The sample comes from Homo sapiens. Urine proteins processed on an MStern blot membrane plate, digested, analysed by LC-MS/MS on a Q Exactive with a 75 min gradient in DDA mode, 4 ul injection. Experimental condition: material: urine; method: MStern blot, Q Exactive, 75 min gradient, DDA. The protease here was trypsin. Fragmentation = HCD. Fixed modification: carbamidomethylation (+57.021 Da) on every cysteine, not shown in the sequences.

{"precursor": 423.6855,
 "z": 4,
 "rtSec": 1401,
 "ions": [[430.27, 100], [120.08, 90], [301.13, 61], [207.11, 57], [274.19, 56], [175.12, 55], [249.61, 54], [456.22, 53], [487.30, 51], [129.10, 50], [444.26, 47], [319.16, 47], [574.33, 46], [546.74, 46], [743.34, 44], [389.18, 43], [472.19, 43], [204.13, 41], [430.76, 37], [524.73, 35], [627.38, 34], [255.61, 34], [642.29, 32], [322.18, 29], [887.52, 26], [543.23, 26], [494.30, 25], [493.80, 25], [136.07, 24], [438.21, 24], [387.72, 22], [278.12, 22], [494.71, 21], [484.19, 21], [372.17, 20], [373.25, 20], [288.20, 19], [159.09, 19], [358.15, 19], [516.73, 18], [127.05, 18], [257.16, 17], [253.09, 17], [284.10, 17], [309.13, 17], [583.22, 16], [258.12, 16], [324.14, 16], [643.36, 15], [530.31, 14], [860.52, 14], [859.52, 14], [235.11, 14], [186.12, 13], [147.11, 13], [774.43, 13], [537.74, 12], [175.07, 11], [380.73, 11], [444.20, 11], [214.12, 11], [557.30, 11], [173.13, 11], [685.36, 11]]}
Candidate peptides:
* YHGNAGDSFTWHN[Deamidated]GK - 99%
Modifications: deamidation on N13
Precursor error: +0.3 ppm
Intensity explained: 39%
Measured neutral mass: 1690.713 Da
Residues the ladder does not order: Y1-H2, D7-F9
Assignments:
immonium F: 120.08
y1-H2O: 129.10
immonium Y: 136.07
y1: 147.11
immonium W: 159.09
y2-H2O: 186.12
y2: 204.13
b2: 301.13
internal-HGN: 309.13
y3: 319.16
b3: 358.15
y6^2+: 372.17
y4-H2O: 438.21
a4: 444.20
y4: 456.22
b4: 472.19
y9-H2O^2+: 537.74
b5: 543.23
y9^2+: 546.74
b6-NH3: 583.22
y5: 642.29
y6: 743.34